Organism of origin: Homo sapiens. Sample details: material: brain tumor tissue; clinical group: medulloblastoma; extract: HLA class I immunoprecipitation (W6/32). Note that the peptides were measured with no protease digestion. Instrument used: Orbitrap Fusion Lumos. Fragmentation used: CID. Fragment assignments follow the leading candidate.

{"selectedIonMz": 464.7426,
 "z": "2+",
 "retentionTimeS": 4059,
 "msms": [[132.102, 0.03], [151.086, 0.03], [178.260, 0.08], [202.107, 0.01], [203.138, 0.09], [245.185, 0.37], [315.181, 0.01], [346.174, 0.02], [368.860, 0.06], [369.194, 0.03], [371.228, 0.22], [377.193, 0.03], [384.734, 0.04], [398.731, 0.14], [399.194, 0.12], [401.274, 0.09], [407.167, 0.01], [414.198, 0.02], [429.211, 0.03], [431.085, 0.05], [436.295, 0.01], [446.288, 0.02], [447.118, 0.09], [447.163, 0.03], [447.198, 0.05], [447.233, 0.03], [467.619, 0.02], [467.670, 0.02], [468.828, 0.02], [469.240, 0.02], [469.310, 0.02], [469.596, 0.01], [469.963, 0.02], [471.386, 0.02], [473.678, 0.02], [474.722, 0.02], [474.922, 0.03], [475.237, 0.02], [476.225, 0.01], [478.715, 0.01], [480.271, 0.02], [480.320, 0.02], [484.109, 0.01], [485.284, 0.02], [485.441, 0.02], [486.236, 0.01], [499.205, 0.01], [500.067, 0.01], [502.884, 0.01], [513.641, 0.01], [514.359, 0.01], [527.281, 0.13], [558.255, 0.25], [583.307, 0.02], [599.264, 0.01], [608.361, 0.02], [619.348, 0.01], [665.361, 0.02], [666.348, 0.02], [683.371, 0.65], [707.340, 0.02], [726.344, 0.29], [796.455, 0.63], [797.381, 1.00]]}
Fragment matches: y1 = 132.102 | y2 = 203.138 | b3 = 346.174 | y4 = 371.228 | b5 = 558.255 | y6 = 583.307 | y7-H2O = 666.348 | b7 = 726.344 | b8 = 797.381
Plausible peptides: {"FPTPDPAAL": 0.98}
Elemental formula: C44H65N9O13
Monoisotopic mass: 927.4702 Da
Precursor error: +0.5 ppm
Explained intensity: 37%
Bond coverage: 4 of 8
Precursor neutral mass: 927.471 Da
Residues whose order the peaks leave open: F1-T3, P4-D5, P6-A7